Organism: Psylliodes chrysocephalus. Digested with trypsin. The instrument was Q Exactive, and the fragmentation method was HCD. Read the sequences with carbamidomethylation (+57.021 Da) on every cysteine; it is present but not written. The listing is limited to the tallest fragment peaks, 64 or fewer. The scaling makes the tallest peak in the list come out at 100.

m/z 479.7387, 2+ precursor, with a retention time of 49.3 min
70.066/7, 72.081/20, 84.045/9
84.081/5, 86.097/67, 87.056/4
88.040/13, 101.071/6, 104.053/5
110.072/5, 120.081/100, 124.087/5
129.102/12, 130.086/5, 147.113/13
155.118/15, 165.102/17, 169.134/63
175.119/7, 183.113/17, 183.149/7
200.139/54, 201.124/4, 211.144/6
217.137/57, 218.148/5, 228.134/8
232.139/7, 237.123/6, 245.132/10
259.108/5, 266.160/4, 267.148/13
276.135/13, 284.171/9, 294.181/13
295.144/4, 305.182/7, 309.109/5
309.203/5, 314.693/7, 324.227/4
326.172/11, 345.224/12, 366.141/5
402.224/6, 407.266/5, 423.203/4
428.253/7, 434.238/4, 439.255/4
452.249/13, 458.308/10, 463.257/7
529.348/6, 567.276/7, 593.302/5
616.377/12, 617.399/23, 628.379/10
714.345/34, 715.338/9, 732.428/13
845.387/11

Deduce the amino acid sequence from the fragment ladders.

The precursor appears at m/z 479.7387 with charge 2+; its neutral mass is 957.463 Da.

y ladder from the C-terminus, baseline water + proton = 19.018:
y1 147.113: +128.095 = K
y2 218.148: +71.035 = A
y3 305.182: +87.034 = S
y4 452.249: +147.067 = F
y5 567.276: +115.027 = D
y6 714.345: +147.069 = F
y7 845.387: +131.042 = M
From the last y ion to the intact peptide (MH+): 113.08 = L/I

LMFDFSAK, calculated mass 957.463 Da, is the peptide that was matched. Caveat: nothing in these steps tells L from I.

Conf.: 0.99
Fragment annotation: 84.081 imm(K-NH3), 86.097 imm(L/I), 88.040 imm(D), 104.053 imm(M), 120.081 imm(F), 129.102 y(1)-H2O, 130.086 y(1)-NH3, 147.113 y(1), 200.139 y(2)-H2O, 201.124 y(2)-NH3, 217.137 a(2), 218.148 y(2), 245.132 b(2), 305.182 y(3), 434.238 y(4)-H2O, 452.249 y(4), 567.276 y(5), 714.345 y(6), 845.387 y(7)